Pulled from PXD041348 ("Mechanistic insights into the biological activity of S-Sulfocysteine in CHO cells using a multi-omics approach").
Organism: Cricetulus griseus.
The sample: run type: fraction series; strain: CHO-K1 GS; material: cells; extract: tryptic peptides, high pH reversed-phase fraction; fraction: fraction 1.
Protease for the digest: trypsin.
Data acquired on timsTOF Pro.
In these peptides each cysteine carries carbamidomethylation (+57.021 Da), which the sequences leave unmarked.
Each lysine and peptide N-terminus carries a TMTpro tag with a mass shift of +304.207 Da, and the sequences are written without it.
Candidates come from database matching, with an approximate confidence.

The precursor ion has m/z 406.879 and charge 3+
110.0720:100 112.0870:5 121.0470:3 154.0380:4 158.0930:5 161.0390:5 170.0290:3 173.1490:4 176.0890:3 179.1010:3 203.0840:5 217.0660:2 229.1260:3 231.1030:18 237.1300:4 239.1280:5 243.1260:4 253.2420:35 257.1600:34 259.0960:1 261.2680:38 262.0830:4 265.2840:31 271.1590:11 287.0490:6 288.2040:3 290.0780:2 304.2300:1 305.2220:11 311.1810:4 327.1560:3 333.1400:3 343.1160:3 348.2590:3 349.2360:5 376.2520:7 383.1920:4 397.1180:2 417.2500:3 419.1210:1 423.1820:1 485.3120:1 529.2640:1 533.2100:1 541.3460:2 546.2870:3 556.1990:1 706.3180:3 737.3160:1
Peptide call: AHCEELR
Confidence: 98%
PTMs: only the fixed ones | Theoretical neutral mass: 1217.6147 Da | Bonds covered: 5 of 6 | Measured neutral mass: 1217.615 Da | Peptide ends: one end was not made by the enzyme | Residues the ladder does not order: L6-R7
Labelled peaks:
110.0720: H immonium
257.1600: b(2) 2+
376.2520: b(1)
158.0930: y(1)-NH3
112.0870: R-NH3 immonium
348.2590: a(1)
706.3180: y(5)
546.2870: y(4)
288.2040: y(2)
417.2500: y(3)
529.2640: y(4)-NH3
419.1210: internal CEE
485.3120: a(2)